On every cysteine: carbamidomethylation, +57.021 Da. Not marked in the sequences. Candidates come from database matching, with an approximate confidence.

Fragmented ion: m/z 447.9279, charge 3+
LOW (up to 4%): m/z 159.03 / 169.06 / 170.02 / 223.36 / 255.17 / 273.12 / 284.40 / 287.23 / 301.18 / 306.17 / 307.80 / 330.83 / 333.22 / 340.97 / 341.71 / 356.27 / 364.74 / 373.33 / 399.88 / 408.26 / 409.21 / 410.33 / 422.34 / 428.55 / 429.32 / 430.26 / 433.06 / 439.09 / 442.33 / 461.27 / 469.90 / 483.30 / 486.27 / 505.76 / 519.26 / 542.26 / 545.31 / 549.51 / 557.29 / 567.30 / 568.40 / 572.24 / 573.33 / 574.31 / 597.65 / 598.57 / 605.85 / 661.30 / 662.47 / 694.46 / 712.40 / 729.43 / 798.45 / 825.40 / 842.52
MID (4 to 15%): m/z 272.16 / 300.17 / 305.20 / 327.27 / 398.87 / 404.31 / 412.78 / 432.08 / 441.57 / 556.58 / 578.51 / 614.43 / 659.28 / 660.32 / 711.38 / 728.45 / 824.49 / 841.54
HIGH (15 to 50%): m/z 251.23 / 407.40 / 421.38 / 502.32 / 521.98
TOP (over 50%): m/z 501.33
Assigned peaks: 305.20 = y3, 404.31 = y4, 501.33 = y5, 251.23 = y5++, 614.43 = y6, 521.98 = y9++, 578.51 = y10++, 300.17 = b2, 728.45 = b5, 841.54 = b6, 421.38 = b6++, 469.90 = b7++, 483.30 = y5-H2O, 711.38 = b5-NH3, 824.49 = b6-NH3, 272.16 = a2, 502.32 = y5 iso1, 712.40 = b5-NH3 iso1, 729.43 = b5 iso1, 825.40 = b6-NH3 iso1, 842.52 = b6 iso1
Proposed sequence: WLWNKIPVGTK 99%
PTMs: none; Chemical formula: C66H100N16O14; Monoisotopic mass: 1340.7605 Da; Share of listed intensity explained: 64%; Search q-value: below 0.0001; Neutral mass: 1340.762 Da; Stretches of unproven order: W3-K5, G9-K11

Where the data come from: Sampled organism(s): Cutibacterium granulosum DSM 20700. Protein digestion was performed with trypsin. Tandem mass spectra were obtained on Orbitrap Fusion Lumos by means of CID fragmentation. MS2 resolution: low (0.5 m/z tolerance).